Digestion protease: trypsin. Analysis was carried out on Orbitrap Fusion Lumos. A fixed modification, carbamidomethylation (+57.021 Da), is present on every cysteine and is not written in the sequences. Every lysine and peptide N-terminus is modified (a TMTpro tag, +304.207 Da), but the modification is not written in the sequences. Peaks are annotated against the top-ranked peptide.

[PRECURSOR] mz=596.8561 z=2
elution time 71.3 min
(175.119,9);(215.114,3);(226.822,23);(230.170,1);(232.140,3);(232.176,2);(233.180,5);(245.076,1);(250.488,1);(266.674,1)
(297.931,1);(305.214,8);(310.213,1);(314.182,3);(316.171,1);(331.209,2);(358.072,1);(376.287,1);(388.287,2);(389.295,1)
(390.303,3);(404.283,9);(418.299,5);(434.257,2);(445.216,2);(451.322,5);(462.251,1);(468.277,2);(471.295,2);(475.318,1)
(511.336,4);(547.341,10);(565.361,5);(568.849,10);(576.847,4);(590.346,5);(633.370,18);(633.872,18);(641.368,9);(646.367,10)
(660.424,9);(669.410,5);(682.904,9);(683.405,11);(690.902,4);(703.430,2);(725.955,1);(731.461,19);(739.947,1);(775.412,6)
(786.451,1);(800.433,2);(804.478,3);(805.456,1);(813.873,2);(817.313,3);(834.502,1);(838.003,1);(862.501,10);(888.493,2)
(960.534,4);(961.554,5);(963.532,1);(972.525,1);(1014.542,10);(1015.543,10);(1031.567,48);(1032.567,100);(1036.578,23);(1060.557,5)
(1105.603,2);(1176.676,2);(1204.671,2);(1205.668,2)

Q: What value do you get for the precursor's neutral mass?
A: (m/z − 1.00728) × 2 = 1191.698 Da.

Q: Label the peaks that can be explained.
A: {"175.119": "y1+", "215.114": "y2-NH3+", "232.140": "y2+", "305.214": "whole tag", "314.182": "y3-NH3+", "331.209": "y3+", "390.303": "a1+", "418.299": "b1+", "462.251": "y4+", "547.341": "b2+", "646.367": "y6+", "660.424": "b3+", "731.461": "b4+", "775.412": "y7+", "834.502": "a5+", "862.501": "b5+"}

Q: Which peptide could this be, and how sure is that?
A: LELAMVGR (0.99)